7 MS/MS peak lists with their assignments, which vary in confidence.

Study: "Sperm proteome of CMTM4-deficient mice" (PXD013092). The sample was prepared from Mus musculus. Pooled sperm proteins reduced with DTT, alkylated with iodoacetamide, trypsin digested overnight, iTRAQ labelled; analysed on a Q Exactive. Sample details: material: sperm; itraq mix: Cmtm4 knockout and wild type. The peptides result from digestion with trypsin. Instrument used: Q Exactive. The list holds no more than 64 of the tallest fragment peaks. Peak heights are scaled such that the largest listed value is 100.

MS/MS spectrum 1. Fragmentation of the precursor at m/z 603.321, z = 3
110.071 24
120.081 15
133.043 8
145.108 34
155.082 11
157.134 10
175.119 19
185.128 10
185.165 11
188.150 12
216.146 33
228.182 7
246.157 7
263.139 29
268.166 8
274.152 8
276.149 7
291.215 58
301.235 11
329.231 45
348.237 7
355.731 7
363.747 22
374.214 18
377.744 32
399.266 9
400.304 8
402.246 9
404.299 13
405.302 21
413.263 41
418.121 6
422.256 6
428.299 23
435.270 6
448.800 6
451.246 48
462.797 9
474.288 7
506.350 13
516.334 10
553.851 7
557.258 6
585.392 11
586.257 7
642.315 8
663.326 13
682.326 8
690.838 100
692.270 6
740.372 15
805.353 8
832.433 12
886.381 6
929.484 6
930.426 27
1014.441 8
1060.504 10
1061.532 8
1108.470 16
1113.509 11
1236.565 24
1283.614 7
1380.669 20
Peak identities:
  690.838 y11 2+
  291.215 y1
  451.246 y2
  329.231 b2
  145.108 intact tag
  216.146 b1
  428.299 b3
  1380.669 y11
  740.372 y12 2+
  188.150 a1
  301.235 a2
  1113.509 y8
  155.082 PG internal
  268.166 PGI internal
  400.304 a3
  642.315 y10 2+
  133.043 immonium C(cam)
  682.326 y11-NH3 2+
  1014.441 y7
  1283.614 y10
  557.258 y8 2+
  886.381 y6
Interpretation: (+144.10)-AIVPGIVQNSPDC(+57.02)K(+144.10) with a sodium ion in place of a proton (+21.982 Da); the site is not settled (prob. 0.90)
From protein: L-lactate dehydrogenase C chain (Ldhc, P00342) | Location: 119-132

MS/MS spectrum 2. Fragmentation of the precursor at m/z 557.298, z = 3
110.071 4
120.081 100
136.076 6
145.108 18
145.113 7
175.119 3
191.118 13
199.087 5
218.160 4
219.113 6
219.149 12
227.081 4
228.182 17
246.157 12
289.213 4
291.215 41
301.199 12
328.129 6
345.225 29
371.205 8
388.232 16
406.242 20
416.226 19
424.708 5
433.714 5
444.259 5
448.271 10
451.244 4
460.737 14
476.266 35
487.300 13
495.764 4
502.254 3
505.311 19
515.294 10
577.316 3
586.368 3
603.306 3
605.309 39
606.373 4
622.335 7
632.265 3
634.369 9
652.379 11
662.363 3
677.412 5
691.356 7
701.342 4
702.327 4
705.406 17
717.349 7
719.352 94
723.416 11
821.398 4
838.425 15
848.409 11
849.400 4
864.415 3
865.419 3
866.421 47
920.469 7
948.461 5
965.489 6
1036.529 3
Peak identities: none
Interpretation: no confident match

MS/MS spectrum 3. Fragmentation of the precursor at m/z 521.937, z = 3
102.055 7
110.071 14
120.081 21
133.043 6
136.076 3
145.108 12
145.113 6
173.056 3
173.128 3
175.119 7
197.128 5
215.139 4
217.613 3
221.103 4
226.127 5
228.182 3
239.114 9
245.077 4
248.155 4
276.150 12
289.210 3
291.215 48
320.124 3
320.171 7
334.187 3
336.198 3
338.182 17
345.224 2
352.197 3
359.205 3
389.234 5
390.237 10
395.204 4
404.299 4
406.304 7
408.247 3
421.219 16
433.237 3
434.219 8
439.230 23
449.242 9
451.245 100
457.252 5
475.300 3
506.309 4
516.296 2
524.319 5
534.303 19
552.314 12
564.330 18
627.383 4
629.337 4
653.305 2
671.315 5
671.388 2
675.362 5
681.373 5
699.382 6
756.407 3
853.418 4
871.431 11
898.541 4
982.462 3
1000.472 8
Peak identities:
  451.245 y2
  291.215 y1
  439.230 b4
  120.081 immonium F
  534.303 b5-H2O
  564.330 y3
  338.182 b3
  421.219 b4-H2O
  110.071 immonium H
  552.314 b5
  145.108 intact tag
  871.431 b8
  239.114 HT internal
  1000.472 b9
  434.219 y2-NH3
  320.171 b3-H2O
  102.055 immonium E
  699.382 b6
  133.043 immonium C(cam)
  226.127 y2 2+
  681.373 b6-H2O
  524.319 a5
  675.362 y4-H2O
  197.128 TL-H2O internal
  245.077 DE internal
  853.418 b8-H2O
  215.139 TL internal
  221.103 HT-H2O internal
  982.462 b9-H2O
  433.237 y2-H2O
  173.056 GD internal
  217.613 y2-NH3 2+
  352.197 LHT internal
  334.187 LHT-H2O internal
  173.128 a2
  756.407 b7
  320.124 FGD internal
  671.388 a6
Interpretation: SLHTLFGDELC(+57.02)K(+144.10) (prob. 0.99)
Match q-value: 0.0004 | From protein: Albumin (ALB, P02769) | Location: 89-100

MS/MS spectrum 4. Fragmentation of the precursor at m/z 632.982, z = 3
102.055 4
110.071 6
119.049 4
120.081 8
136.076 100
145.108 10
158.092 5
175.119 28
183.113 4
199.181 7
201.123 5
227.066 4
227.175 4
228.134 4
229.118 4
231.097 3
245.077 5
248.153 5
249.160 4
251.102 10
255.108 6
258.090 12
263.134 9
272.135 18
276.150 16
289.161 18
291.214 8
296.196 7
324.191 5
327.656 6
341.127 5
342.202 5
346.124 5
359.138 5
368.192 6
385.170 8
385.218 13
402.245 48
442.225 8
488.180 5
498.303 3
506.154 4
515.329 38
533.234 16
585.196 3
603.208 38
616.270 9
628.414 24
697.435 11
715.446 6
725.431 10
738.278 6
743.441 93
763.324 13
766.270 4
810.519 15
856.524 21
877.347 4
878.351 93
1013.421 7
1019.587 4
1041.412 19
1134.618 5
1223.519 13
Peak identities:
  136.076 immonium Y
  878.351 b6
  743.441 y6
  402.245 y3
  603.208 PC(+57.02)TED internal
  515.329 y4
  175.119 y1
  628.414 y5
  856.524 y7
  1041.412 b7
  272.135 y2-NH3
  289.161 y2
  276.150 b1
  533.234 b3
  763.324 b5
  385.218 y3-NH3
  258.090 PC(+57.02) internal
  725.431 y6-H2O
  145.108 intact tag
  616.270 b4-H2O
  1013.421 a7
  199.181 LI-CO internal
  342.202 LS(+27.99)L internal
  158.092 y1-NH3
  359.138 PC(+57.02)T internal
  488.180 PC(+57.02)TE internal
  341.127 PC(+57.02)T-H2O internal
  346.124 TED internal
  201.123 LS(+27.99)-CO internal
  1134.618 y9
  245.077 ED internal
  248.153 a1
  324.191 LS(+27.99)L-H2O internal
  229.118 LS(+27.99) internal
  102.055 immonium E
  227.066 ED-H2O internal
  506.154 C(+57.02)TED internal
  766.270 PC(+57.02)TEDY internal
  228.134 LN internal
  227.175 LI internal
  1019.587 y8
  231.097 TE internal
  498.303 y4-NH3
Interpretation: (+144.10)-MPC(+57.02)TEDYLS(+27.99)LILNR (prob. 0.90)
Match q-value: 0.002 | From protein: Albumin (ALB, P02769) | Location: 469-482

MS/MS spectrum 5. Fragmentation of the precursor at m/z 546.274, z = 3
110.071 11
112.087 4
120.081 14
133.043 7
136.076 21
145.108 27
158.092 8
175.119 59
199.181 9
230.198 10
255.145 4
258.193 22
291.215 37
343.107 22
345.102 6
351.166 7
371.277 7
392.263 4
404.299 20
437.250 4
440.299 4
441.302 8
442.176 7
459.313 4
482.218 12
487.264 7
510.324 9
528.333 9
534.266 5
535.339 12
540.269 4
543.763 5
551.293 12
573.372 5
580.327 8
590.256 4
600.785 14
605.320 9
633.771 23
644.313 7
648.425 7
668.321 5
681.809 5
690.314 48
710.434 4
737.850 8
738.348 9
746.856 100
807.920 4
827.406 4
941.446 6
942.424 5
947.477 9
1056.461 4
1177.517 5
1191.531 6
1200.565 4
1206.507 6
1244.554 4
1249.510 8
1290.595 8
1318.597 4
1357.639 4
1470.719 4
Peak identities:
  175.119 y1
  690.314 y11 2+
  145.108 intact tag
  633.771 y10 2+
  258.193 b1
  136.076 immonium Y
  120.081 immonium F
  551.293 y4
  230.198 a1
  158.092 y1-NH3
  1249.510 y10-NH3
  371.277 b2
  941.446 y7
  534.266 y4-NH3
  1200.565 b9
  590.256 y9 2+
  827.406 y6
  440.299 b3-H2O
  540.269 precursor-H2O 3+
  112.087 immonium R-NH3
  437.250 y3
Interpretation: (+144.10)-LISSENFENYVR, carrying a sodium ion in place of a proton (+21.982 Da) at an undetermined site (prob. 0.90)

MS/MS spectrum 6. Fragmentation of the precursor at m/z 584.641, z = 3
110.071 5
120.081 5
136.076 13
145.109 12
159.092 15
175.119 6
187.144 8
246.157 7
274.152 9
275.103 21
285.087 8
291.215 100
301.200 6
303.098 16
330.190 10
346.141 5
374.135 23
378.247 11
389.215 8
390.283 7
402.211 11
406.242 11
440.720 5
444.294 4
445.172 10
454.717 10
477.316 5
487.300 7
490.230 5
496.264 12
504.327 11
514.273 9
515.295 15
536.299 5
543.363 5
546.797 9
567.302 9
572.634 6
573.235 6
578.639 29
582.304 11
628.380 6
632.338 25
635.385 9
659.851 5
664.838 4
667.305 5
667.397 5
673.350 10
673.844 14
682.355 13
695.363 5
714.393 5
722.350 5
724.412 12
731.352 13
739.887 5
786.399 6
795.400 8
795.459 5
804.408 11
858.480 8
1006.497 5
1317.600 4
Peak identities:
  291.215 y1
  578.639 precursor-H2O 3+
  515.295 b3
  145.109 intact tag
  402.211 b2
  406.242 y2
  274.152 b1
  389.215 y2-NH3
  246.157 a1
  487.300 a3
  573.235 y3
  628.380 b4
  739.887 y11 2+
  490.230 y7-NH3 2+
Interpretation: (+144.10)-EQLIQNLVPEDK(+144.10) with a calcium ion in place of two protons (+37.947 Da) (unlocalised) (prob. 0.90)
From protein: L-lactate dehydrogenase C chain (Ldhc, P00342) | Location: 6-17

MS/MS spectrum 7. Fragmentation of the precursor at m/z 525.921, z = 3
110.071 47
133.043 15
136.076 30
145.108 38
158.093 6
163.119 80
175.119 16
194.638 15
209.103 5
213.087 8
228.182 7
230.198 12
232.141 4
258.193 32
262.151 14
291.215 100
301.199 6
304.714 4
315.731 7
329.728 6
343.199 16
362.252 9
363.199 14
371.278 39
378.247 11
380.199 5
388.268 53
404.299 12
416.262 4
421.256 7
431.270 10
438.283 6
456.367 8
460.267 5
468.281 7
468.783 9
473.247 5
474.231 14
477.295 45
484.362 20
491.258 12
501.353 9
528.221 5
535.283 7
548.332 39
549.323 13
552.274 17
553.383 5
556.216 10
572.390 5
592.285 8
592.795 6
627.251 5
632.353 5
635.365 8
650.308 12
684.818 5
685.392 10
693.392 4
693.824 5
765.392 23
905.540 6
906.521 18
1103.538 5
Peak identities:
  371.278 b2
  145.108 intact tag
  258.193 b1
  484.362 b3
  175.119 y1
  133.043 immonium C(cam)
  363.199 y3
  474.231 y4-NH3
  262.151 y2
  491.258 y4
  230.198 a1
  456.367 a3
  158.093 y1-NH3
  473.247 y4-H2O
Interpretation: (+144.10)-ILIC(+57.02)DNN(-17.03)DQTSR (prob. 0.35); alternatively (+144.10)-ILIC(+57.02)DN(-17.03)NDQTSR (prob. 0.35); alternatively something unlisted (prob. 0.30)
Same sequence; the site is what is uncertain.